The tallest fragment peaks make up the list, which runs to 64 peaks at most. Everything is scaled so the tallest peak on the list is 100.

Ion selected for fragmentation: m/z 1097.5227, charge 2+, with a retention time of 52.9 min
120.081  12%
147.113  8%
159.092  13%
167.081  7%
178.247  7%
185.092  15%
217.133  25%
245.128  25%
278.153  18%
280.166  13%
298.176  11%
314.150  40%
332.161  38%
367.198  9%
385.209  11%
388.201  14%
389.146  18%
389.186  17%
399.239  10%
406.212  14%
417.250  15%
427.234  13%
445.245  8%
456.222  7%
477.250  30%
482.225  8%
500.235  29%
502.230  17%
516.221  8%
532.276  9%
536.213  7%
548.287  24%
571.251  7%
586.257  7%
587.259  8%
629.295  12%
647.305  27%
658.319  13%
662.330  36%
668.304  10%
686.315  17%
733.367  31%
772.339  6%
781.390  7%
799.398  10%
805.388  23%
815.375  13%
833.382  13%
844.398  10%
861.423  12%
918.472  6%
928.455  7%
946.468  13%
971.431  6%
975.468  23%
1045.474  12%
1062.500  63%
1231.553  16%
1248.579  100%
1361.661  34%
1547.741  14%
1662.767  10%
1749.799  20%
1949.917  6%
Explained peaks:
  147.11 y1
  278.15 y2
  406.21 y3
  477.25 y4
  548.29 y5
  662.33 y6
  733.37 y7
  861.42 y8
  975.47 y9
  1062.50 y10
  1248.58 y11
  1361.66 y12
  1547.74 y13
  1662.77 y14
  1749.80 y15
  1949.92 y17
  245.13 b2
  332.16 b3
  445.25 b4
  532.28 b5
  647.31 b6
  833.38 b7
  946.47 b8
  388.20 y3-H2O
  389.19 y3-NH3
  844.40 y8-NH3
  1045.47 y10-NH3
  1231.55 y11-NH3
  314.15 b3-H2O
  427.23 b4-H2O
  629.30 b6-H2O
  815.38 b7-H2O
  928.46 b8-H2O
  217.13 a2
  417.25 a4
  805.39 a7
  918.47 a8
  167.08 int(PS-H2O)
  185.09 int(PS)
  280.17 int(PSI-H2O)
  298.18 int(PSI)
  385.21 int(PSIS)
  389.15 int(SDW)
  500.24 int(PSISD)
  502.23 int(ISDW)
  516.22 int(WSNQ)
  686.32 int(PSISDW)
  120.08 imm F
  159.09 imm W
Rank 1: FPSISDWIWSNQANAAQMK 99%
Modifications: none | Monoisotopic mass: 2193.0313 Da | Intensity explained: 89% | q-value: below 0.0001 | Neutral mass: 2193.031 Da | Residues the ladder does not order: F1-P2

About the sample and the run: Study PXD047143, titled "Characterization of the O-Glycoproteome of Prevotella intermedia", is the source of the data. This sample is of Prevotella intermedia ATCC 25611 = DSM 20706 origin. Protease: trypsin. Acquisition instrument: Orbitrap Fusion Lumos.